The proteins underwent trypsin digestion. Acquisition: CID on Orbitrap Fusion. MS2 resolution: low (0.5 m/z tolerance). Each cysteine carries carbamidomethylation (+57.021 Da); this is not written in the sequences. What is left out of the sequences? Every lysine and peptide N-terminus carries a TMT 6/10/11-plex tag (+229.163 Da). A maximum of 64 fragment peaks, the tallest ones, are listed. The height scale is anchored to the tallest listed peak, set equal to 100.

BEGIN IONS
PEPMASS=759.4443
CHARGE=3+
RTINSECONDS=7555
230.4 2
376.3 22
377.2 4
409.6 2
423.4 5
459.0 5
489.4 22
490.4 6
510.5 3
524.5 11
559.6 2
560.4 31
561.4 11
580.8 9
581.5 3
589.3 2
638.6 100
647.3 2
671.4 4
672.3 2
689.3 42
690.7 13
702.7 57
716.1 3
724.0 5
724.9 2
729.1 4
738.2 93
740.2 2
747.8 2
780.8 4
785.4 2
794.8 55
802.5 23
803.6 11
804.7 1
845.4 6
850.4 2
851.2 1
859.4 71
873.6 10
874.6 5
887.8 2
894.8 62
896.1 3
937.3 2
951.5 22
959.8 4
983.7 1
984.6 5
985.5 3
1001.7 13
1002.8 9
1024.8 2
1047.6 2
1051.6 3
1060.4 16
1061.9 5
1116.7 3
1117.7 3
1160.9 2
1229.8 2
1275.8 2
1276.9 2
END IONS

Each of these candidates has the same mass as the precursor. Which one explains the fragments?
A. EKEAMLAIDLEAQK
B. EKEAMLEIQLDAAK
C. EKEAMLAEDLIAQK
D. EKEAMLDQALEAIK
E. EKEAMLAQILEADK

EKEAMLDQALEAIK, choice D. How many b and y ions match? 16 for A, 15 for B, 17 for C, 27 for D and 15 for E.

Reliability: secure, 99%
Identified fragments: 376.3 y1; 489.4 y2; 560.4 y3; 689.3 y4; 802.5 y5; 873.6 y6; 1001.7 y7; 1116.7 y8; 1229.8 y9; 959.8 y13++; 845.4 b3; 423.4 b3++; 459.0 b4++; 1047.6 b5; 524.5 b5++; 580.8 b6++; 1275.8 b7; 638.6 b7++; 702.7 b8++; 738.2 b9++; 794.8 b10++; 859.4 b11++; 894.8 b12++; 951.5 b13++; 671.4 y4-H2O; 984.6 y7-NH3; 729.1 b9-H2O++; 377.2 y1 isotope; 490.4 y2 isotope; 561.4 y3 isotope; 672.3 y4-H2O isotope; 803.6 y5 isotope; 874.6 y6 isotope; 985.5 y7-NH3 isotope; 1002.8 y7 isotope; 1276.9 b7 isotope